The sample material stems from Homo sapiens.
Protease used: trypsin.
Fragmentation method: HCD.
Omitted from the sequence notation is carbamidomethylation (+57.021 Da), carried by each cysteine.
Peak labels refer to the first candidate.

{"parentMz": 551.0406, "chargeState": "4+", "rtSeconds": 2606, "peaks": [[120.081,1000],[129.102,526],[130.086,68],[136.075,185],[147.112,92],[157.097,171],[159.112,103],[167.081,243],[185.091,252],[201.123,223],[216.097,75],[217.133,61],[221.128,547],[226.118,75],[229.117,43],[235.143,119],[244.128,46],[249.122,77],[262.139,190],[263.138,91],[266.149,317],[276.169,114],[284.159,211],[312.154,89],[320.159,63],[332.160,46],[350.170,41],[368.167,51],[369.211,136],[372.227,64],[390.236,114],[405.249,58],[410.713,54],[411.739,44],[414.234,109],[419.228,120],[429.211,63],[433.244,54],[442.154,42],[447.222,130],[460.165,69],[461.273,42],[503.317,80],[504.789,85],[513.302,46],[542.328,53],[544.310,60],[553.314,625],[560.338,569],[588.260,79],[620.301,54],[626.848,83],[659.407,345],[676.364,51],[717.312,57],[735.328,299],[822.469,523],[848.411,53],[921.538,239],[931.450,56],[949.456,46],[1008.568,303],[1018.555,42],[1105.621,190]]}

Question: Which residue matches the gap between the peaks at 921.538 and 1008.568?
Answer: The gap is 87.030, which matches serine (S), residue mass 87.032.

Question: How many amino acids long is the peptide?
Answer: 19 residues long.

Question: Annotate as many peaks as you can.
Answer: 147.112 = y1 +K; 262.139 = y2 +D; 390.236 = y3 +K; 503.317 = y4 +L; 560.338 = y5 +G; 659.407 = y6 +V; 822.469 = y7 +Y; 411.739 = y7^2; 921.538 = y8 +V; 461.273 = y8^2; 1008.568 = y9 +S; 504.789 = y9^2; 1105.621 = y10 +P; 553.314 = y10^2; 369.211 = y10^3; 626.848 = y11^2 +F; 276.169 = b2 +FK; 620.301 = b5 +NTE; 735.328 = b6 +D; 368.167 = b6^2; 848.411 = b7 +I; 949.456 = b8 +T; 129.102 = y1-H2O; 130.086 = y1-NH3; 244.128 = y2-H2O; 372.227 = y3-H2O; 542.328 = y5-H2O; 544.310 = y10-H2O^2; 717.312 = b6-H2O; 931.450 = b8-H2O; 157.097 = internal VG; 167.081 = internal PS-H2O; 185.091 = internal PS; 201.123 = internal DI-CO; 216.097 = internal NT; 221.128 = internal TF-CO; 229.117 = internal DI; 235.143 = internal VY-CO; 249.122 = internal TF; 263.138 = internal VY; 266.149 = internal PSV-H2O; 284.159 = internal PSV; 320.159 = internal YVG; 332.160 = internal FPS; 350.170 = internal SVY; 414.234 = internal GLKD; 419.228 = internal VYVG; 433.244 = internal YVGL; 447.222 = internal PSVY; 460.165 = internal NTED; 120.081 = imm. F; 136.075 = imm. Y

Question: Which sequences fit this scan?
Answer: FKNTEDITFPSVYVGLKDK
Posterior probability: 0.99
Alternative assignments: none found

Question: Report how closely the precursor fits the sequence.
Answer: Referenced to the computed m/z of 551.0427, the error is -3.8 ppm.

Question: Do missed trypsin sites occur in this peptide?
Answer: Number missed: 2, directly after K2 and K17.

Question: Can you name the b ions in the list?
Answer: b2, b5, b6, b7 and b8.